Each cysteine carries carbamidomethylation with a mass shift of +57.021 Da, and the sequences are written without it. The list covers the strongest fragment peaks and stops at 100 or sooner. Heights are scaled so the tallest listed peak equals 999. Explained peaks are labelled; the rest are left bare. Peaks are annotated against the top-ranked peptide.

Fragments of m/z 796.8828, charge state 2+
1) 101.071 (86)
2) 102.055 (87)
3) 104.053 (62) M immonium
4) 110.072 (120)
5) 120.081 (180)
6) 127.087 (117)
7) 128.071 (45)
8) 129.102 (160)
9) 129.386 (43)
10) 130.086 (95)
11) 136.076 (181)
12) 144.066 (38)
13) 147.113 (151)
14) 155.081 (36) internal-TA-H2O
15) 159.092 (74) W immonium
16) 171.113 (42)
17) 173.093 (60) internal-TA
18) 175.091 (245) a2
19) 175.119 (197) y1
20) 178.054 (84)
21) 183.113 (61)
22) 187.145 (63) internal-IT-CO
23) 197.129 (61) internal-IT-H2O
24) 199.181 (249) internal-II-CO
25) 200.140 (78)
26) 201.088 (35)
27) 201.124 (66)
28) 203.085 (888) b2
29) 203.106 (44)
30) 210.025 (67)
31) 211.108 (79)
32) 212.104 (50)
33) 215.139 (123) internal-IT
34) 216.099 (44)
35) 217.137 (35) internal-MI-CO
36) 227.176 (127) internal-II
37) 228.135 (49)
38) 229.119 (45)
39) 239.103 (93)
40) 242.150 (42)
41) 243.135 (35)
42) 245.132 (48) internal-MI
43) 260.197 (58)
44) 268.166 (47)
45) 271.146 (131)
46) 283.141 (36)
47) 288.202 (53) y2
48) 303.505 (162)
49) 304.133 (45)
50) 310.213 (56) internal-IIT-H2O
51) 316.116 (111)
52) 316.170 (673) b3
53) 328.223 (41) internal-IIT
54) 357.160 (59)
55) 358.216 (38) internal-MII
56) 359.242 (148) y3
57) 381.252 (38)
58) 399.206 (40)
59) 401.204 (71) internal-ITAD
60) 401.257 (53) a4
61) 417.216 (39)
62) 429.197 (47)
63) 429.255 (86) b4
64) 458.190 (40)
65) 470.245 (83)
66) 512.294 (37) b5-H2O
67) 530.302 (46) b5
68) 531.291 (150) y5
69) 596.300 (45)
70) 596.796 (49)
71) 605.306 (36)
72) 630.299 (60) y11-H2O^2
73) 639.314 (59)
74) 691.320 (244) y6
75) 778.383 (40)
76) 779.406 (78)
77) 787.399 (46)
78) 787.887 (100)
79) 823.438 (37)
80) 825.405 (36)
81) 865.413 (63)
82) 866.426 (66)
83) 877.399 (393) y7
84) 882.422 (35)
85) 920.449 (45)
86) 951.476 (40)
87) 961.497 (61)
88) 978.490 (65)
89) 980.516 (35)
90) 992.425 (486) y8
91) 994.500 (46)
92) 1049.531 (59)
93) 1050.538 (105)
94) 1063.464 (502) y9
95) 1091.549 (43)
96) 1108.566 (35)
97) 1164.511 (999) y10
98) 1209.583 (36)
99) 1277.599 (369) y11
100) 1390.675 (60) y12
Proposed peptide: AMIITADWCGDALR [firm, 99%]
Chemical formula: C68H109N19O21S2
Theoretical neutral mass: 1591.7487 Da
Error: +1.5 ppm
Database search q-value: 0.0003
From protein: Thioredoxin family protein (KB449_21570, A0ABT6TLE8)
Residues: 58-71
Residues the ladder does not order: A1-M2, G10-D11

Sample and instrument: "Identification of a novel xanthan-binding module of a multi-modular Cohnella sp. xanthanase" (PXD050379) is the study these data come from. Taxonomy: Cohnella sp. Recorded for this sample: strain: 56 VKM B-36720; genome: JAZDQE000000000; material: culture supernatant (secretome); extract: in-gel tryptic digest. Enzyme used for proteolysis: trypsin. Precursors were fragmented using HCD; instrument: Q Exactive HF.